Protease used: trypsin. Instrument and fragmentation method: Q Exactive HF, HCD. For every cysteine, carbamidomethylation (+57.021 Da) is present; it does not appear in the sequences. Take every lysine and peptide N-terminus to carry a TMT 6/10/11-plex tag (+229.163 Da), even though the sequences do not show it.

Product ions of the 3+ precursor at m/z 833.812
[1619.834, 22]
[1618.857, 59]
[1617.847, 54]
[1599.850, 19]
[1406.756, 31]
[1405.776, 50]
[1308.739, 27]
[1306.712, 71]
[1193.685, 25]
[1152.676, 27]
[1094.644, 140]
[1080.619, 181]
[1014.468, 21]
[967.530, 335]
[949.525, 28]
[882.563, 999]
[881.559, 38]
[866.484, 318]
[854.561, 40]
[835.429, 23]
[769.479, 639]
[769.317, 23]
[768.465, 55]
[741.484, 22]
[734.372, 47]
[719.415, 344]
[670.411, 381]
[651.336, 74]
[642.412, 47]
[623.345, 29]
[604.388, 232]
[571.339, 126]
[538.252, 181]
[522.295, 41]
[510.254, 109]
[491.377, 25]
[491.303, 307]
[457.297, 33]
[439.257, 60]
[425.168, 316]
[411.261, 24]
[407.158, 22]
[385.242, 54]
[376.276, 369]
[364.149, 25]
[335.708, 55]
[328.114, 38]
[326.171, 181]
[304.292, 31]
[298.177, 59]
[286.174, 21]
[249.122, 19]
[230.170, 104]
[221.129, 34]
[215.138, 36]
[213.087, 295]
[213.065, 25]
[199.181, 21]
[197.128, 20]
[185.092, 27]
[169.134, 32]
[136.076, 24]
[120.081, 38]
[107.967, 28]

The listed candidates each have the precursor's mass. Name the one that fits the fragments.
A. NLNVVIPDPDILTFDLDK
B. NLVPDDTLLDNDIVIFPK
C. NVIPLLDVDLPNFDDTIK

Which one? A, NLNVVIPDPDILTFDLDK.

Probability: 99%
Peak annotations: y1 +K = 376.276, y2 +D = 491.303, y3 +L = 604.388, y4 +D = 719.415, y5 +F = 866.484, y6 +T = 967.530, y7 +L = 1080.619, y8 +I = 1193.685, y9 +D = 1308.739, y10 +P = 1405.776, y12 +PD = 1617.847, b2 +NL = 457.297, b3 +N = 571.339, b4 +V = 670.411, b5 +V = 769.479, b6 +I = 882.563, b8 +PD = 1094.644, b10 +PD = 1306.712, y6-H2O = 949.525, y12-H2O = 1599.850, a4 = 642.412, a5 = 741.484, internal-PD-CO = 185.092, internal-LT-H2O = 197.128, internal-PD = 213.087, internal-LT = 215.138, internal-TF-CO = 221.129, internal-TF = 249.122, internal-IPD = 326.171, internal-DPD = 328.114, internal-TFD = 364.149, internal-PDPD = 425.168, internal-PDIL = 439.257, internal-PDPDI = 538.252, internal-PDPDIL = 651.336, F immonium = 120.081, intact tag = 230.170, y12+i = 1618.857